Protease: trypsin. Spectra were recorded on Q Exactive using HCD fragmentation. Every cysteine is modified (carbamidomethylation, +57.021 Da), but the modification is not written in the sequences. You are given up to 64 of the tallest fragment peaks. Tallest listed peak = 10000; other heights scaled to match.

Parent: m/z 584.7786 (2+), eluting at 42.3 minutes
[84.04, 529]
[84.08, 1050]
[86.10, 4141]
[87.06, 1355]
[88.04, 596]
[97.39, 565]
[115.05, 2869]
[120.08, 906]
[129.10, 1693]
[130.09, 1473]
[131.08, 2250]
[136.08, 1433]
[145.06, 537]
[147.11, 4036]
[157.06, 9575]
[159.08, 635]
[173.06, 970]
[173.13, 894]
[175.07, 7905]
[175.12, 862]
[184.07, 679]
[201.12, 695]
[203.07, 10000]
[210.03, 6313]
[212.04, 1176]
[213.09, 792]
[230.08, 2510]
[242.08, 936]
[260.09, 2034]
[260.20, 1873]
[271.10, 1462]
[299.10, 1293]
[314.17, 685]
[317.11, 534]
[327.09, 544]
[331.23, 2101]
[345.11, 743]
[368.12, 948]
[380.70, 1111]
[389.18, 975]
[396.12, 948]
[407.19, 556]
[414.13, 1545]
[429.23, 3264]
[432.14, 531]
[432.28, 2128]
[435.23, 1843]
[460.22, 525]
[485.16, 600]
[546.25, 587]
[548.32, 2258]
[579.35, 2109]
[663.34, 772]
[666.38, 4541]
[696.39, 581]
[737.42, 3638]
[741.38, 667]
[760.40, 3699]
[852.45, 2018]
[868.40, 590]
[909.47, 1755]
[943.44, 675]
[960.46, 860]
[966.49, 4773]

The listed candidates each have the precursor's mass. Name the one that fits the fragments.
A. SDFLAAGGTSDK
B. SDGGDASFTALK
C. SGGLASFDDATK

Answer: B
Totals of matched b and y ions: 3 for A, 14 for B and 2 for C.

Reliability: near certain, 99%
Matched peaks:
* 84.08 = K-NH3 immonium
* 86.10 = L/I immonium
* 87.06 = GG-CO internal
* 88.04 = D immonium
* 115.05 = GG internal
* 120.08 = F immonium
* 129.10 = y1-H2O
* 130.09 = y1-NH3
* 131.08 = AS-CO internal
* 145.06 = DG-CO internal
* 147.11 = y1
* 159.08 = AS internal
* 173.06 = DG internal
* 175.07 = a2
* 203.07 = b2
* 230.08 = DGG internal
* 242.08 = b3-H2O
* 260.09 = b3
* 260.20 = y2
* 299.10 = b4-H2O
* 317.11 = b4
* 331.23 = y3
* 345.11 = DGGD internal
* 407.19 = ASFT internal
* 414.13 = b5-H2O
* 432.14 = b5
* 432.28 = y4
* 485.16 = b6-H2O
* 579.35 = y5
* 666.38 = y6
* 737.42 = y7
* 852.45 = y8
* 909.47 = y9
* 966.49 = y10